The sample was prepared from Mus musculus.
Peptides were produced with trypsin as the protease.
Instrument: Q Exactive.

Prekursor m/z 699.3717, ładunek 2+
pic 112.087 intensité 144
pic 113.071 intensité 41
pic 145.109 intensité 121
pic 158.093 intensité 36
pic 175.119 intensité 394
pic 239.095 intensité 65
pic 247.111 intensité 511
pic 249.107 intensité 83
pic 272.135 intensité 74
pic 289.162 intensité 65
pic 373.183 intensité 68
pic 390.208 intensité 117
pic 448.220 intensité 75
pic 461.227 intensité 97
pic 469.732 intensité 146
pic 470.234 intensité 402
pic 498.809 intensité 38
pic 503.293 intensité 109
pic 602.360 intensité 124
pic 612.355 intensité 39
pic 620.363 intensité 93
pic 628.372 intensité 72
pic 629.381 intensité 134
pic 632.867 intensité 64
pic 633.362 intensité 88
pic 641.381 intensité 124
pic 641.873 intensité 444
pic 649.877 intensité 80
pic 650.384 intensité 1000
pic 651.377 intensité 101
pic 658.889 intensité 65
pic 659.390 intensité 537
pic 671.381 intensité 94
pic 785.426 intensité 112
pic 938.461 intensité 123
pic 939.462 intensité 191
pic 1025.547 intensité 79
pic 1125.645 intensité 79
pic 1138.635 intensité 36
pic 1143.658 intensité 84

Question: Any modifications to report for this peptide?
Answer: Yes, this peptide carries an iTRAQ 4-plex tag on the N-terminus and phosphorylation on S5.

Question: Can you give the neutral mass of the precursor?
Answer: (m/z − 1.00728) × 2 = 1396.729 Da.

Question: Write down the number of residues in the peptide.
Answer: 10 residues long.

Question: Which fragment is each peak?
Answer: 175.119 y1; 289.162 y2; 390.208 y3; 503.293 y4; 602.360 y5; 629.381 b4; 158.093 y1-NH3; 272.135 y2-NH3; 373.183 y3-NH3; 671.381 y6-H3PO4; 785.426 y7-H3PO4; 612.355 b4-NH3; 1125.645 b9-H3PO4; 650.384 parent-H3PO4²⁺; 112.087 Imm-R-NH3; 145.109 cleaved tag

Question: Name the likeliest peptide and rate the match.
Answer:
  (+144.10)-LTRNS(+79.97)VLTNR	firm